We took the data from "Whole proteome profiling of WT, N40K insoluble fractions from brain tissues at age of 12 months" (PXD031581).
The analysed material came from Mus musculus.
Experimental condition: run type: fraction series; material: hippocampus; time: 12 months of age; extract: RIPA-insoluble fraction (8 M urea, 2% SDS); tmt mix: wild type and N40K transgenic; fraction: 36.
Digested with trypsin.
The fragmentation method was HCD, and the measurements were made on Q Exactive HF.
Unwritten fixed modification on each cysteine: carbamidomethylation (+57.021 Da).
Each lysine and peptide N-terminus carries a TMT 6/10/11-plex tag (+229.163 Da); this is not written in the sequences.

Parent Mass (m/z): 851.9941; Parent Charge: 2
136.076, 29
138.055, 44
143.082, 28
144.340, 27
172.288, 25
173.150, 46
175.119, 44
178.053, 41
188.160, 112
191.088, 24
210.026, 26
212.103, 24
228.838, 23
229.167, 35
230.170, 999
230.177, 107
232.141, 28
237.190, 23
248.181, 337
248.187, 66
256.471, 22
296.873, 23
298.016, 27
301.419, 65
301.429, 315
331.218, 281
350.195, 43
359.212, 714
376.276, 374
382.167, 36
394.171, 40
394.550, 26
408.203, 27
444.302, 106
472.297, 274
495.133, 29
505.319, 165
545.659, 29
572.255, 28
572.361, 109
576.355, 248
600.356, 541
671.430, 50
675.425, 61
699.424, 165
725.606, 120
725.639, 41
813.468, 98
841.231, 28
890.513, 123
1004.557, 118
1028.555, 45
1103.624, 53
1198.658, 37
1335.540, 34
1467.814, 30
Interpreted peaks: 376.276: y1 +K, 505.319: y2 +E, 576.355: y3 +A, 675.425: y4 +V, 890.513: y7 +GGT, 1004.557: y8 +N, 1103.624: y9 +V, 359.212: b1 +E, 472.297: b2 +I, 600.356: b3 +Q, 699.424: b4 +V, 813.468: b5 +N, 1028.555: b8 +GGT, 1198.658: b10 +VA, 331.218: a1, 444.302: a2, 572.361: a3, 671.430: a4, 230.170: cleaved tag
Proposed peptide: EIQVNGGTVAEK
Certainty: very strong, 99%
Could also be: -
Modified residues: only the fixed ones | Explained intensity: 69% | Bonds covered: 9 of 11 | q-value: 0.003 | Species: Mus musculus | Precursor neutral mass: 1701.974 Da | Specificity: one end was not made by the enzyme | Order not fixed by the main ion series: G6-T8